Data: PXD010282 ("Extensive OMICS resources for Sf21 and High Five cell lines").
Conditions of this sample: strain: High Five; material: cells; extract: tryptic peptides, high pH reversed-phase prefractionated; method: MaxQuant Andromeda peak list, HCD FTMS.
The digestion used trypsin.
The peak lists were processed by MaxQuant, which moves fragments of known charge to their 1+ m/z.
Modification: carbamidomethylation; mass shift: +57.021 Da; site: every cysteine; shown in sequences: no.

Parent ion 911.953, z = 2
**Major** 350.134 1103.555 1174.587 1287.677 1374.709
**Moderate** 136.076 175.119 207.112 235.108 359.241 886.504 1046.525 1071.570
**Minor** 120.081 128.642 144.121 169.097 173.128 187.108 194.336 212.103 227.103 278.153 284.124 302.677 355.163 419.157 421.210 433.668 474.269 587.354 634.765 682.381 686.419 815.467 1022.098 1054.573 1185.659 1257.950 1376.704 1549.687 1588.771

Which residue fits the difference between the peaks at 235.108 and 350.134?
For a gap of 115.026, the match is aspartate (D), with residue mass 115.027.

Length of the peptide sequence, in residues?
A total of 17 residues.

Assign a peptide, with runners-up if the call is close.
#1 YADVSIAGCAEVLDALR (99%)

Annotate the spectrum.
175.119 [y1], 359.241 [y3], 474.269 [y4], 587.354 [y5], 686.419 [y6], 815.467 [y7], 886.504 [y8], 1046.525 [y9], 1103.555 [y10], 1174.587 [y11], 1287.677 [y12], 1374.709 [y13], 235.108 [b2], 350.134 [b3], 207.112 [a2], 169.097 [internal VS-H2O], 187.108 [internal VS], 136.076 [Imm-Y]

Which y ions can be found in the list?
y1, y3, y4, y5, y6, y7, y8, y9, y10, y11, y12 and y13.

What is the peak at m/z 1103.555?
The ion y10 accounts for m/z 1103.555: the last 10 residues (GCAEVLDALR), charge 1+.

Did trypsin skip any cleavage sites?
No site was missed.

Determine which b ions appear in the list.
b2 and b3.